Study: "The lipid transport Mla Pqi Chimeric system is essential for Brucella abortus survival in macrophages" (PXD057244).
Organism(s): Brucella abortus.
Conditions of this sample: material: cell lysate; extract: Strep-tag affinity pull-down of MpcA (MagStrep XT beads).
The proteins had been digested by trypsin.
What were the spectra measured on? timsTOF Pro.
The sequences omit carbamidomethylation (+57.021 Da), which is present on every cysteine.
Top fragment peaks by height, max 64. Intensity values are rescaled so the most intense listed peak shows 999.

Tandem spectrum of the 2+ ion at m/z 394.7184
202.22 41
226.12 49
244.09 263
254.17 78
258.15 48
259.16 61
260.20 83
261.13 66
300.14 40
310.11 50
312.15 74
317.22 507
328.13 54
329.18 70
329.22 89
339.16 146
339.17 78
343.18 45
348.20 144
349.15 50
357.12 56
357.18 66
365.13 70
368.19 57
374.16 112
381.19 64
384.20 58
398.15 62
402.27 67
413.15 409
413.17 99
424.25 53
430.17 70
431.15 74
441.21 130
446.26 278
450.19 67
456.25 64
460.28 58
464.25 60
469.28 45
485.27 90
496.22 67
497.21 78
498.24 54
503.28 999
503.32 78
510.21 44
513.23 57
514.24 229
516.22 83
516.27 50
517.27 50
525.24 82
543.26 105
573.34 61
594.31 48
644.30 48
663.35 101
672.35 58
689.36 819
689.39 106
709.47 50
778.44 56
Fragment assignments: 260.20: y2 +IK, 317.22: y3 +G, 446.26: y4 +E, 503.28: y5 +G, 689.36: y6 +W, 343.18: b3 +VWG, 485.27: y5-H2O, 244.09: int(GEG), 357.18: int(GEGI), 430.17: int(WGEG)
Best match: VWGEGIK, 0.99
PTMs: none
Share of listed intensity explained: 43%
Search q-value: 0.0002
Observed mass: 787.422 Da